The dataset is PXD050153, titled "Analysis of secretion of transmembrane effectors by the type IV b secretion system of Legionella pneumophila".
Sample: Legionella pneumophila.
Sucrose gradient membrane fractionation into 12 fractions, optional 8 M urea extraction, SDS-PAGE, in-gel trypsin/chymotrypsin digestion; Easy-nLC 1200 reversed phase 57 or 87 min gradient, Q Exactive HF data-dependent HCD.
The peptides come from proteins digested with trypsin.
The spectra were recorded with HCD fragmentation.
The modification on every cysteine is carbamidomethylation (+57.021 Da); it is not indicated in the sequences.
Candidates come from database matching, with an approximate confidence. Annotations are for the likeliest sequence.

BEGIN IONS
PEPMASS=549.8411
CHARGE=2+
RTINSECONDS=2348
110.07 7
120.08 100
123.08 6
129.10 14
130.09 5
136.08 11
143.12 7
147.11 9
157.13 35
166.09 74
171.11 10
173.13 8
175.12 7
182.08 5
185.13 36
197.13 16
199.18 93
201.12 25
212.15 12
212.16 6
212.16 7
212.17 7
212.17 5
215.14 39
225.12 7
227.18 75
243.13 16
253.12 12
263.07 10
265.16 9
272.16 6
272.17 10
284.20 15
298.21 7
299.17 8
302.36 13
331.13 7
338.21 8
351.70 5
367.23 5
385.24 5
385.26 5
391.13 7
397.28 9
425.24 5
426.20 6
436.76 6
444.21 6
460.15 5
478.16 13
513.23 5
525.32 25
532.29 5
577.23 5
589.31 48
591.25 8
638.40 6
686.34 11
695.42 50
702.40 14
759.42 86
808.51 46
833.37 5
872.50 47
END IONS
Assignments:
  175.12 y1 +R
  272.17 y2 +P
  385.26 y3 +L
  532.29 y4 +M[Oxidation]
  589.31 y5 +G
  702.40 y6 +I
  351.70 y6^2
  759.42 y7 +G
  872.50 y8 +I
  436.76 y8^2
  227.18 b2 +LL
  397.28 b4 +IG
  525.32 y5-CH4SO
  638.40 y6-CH4SO
  695.42 y7-CH4SO
  808.51 y8-CH4SO
  199.18 a2
  284.20 int. LIG
Top hit: LLIGIGM[Oxidation]LPR - 0.99
Modified residues: oxidation on M7; Elemental formula: C50H91N13O12S; Monoisotopic mass: 1097.6631 Da; Error: +4.1 ppm; Explained intensity: 46%; Neutral mass: 1097.668 Da